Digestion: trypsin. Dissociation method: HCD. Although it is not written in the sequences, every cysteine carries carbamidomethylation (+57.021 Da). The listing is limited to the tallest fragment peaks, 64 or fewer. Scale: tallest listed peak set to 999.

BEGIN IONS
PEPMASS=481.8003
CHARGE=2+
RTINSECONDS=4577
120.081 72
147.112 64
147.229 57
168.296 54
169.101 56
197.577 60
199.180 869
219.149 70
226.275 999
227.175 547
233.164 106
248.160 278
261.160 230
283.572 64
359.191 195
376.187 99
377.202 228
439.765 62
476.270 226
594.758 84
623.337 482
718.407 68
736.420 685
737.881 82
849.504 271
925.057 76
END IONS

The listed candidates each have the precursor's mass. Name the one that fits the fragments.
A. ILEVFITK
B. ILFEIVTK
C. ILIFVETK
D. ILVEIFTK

C
Matched b and y fragment ions: 5 for A, 5 for B, 8 for C and 5 for D.

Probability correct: 0.99
Peak labels:
* 147.11 = y1
* 248.16 = y2
* 377.20 = y3
* 476.27 = y4
* 623.34 = y5
* 736.42 = y6
* 849.50 = y7
* 227.18 = b2
* 359.19 = y3-H2O
* 718.41 = y6-H2O
* 199.18 = a2
* 233.16 = int IF-CO
* 261.16 = int IF
* 376.19 = int FVE
* 120.08 = imm F